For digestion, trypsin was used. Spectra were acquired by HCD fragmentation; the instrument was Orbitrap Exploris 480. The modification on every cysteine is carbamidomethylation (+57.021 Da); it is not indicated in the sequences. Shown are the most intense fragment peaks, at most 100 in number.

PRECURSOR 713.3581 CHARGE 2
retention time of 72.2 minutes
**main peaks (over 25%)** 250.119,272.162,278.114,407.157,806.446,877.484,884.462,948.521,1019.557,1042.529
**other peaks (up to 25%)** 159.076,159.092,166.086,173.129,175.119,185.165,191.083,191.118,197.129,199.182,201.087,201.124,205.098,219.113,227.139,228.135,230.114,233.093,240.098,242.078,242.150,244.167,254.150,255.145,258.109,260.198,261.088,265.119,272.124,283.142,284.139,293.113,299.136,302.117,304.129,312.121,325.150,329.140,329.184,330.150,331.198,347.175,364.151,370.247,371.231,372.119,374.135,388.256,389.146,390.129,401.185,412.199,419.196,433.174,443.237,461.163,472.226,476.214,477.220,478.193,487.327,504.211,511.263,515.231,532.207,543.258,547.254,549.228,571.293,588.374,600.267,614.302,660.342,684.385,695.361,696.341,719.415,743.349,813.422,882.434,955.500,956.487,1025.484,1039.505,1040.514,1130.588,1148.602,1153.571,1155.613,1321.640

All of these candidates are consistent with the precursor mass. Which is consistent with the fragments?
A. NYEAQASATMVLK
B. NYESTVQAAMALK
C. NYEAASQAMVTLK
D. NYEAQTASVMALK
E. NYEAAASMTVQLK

E
Series b and y, matched ions: 7 for A, 5 for B, 9 for C, 8 for D and 14 for E.

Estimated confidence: 0.99
Identified fragments: 159.08 (int AS) | 173.13 (int TV-CO) | 201.09 (int EA) | 201.12 (int TV) | 228.14 (int VQ) | 230.11 (int AAS) | 242.15 (int QL) | 250.12 (a2) | 260.20 (y2) | 261.09 (b2-NH3) | 265.12 (int YE-CO) | 272.12 (int EAA) | 278.11 (b2) | 293.11 (int YE) | 329.18 (int TVQ) | 364.15 (int YEA) | 370.25 (y3-H2O) | 371.23 (y3-NH3) | 388.26 (y3) | 389.15 (b3-H2O) | 390.13 (b3-NH3) | 407.16 (b3) | 419.20 (int SMTV) | 478.19 (b4) | 487.33 (y4) | 532.21 (b5-NH3) | 549.23 (b5) | 588.37 (y5) | 719.42 (y6) | 806.45 (y7) | 877.48 (y8) | 948.52 (y9) | 1019.56 (y10) | 1130.59 (y11-H2O) | 1148.60 (y11)